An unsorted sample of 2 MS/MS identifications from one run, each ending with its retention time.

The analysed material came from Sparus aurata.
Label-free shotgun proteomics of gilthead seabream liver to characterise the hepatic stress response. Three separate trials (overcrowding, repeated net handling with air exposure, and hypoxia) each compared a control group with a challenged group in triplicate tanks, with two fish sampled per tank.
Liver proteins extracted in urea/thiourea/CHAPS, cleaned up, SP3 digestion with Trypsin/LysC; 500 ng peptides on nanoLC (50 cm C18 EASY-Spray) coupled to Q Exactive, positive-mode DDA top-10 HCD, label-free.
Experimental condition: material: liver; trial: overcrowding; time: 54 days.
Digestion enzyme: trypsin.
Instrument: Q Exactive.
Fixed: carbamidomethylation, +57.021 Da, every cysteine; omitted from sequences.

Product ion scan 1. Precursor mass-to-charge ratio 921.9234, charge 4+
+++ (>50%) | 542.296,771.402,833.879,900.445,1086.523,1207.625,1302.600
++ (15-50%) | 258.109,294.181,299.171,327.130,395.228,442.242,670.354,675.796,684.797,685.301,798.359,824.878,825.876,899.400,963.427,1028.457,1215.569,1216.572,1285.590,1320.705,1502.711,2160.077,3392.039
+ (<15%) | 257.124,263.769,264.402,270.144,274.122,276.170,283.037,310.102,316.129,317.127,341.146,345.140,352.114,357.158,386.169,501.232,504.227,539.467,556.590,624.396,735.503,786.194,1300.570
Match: EALKDEHDDLSDLNAMQQESLSEWETQFTFK (confidence 99%)
Peak identities:
  257.124 int QQ
  258.109 int QE
  270.144 b5-H2O++
  276.170 y2-H2O+
  294.181 y2+
  299.171 int LNA
  316.129 int EW
  317.127 int NAM
  327.130 int QES-H2O
  345.140 int QES
  386.169 int QQE
  395.228 y3+
  542.296 y4+
  670.354 y5+
  675.796 b12-H2O++
  684.797 b12++
  685.301 b18+++
  771.402 y6+
  798.359 b14++
  824.878 b15-H2O++
  833.879 b15++
  899.400 b16++
  900.445 y7+
  963.427 b17++
  1086.523 y8+
  1215.569 y9+
  1302.600 y10+
  1502.711 y12+
Eluted at 141.9 min

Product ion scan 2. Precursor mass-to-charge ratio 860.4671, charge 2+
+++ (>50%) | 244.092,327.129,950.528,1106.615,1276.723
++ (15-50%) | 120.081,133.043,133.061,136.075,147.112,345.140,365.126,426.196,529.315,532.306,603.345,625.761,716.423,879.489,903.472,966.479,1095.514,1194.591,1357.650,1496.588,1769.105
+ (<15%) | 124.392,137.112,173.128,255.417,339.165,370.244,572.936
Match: DQTVGLGVAYIANSIAK (confidence 99%)
Peak identities:
  136.075 immonium Y
  147.112 y1+
  244.092 b2+
  327.129 b3-H2O+
  345.140 b3+
  426.196 b4-H2O+
  532.306 y5+
  603.345 y6+
  716.423 y7+
  879.489 y8+
  950.528 y9+
  1106.615 y11+
  1276.723 y13+
Likely co-fragmented peptide: GFCYVEFDDLESLK (2+), giving b3+ 365.126, y8+ 966.479, y9+ 1095.514, y10+ 1194.591, y11+ 1357.650
Eluted at 131.3 min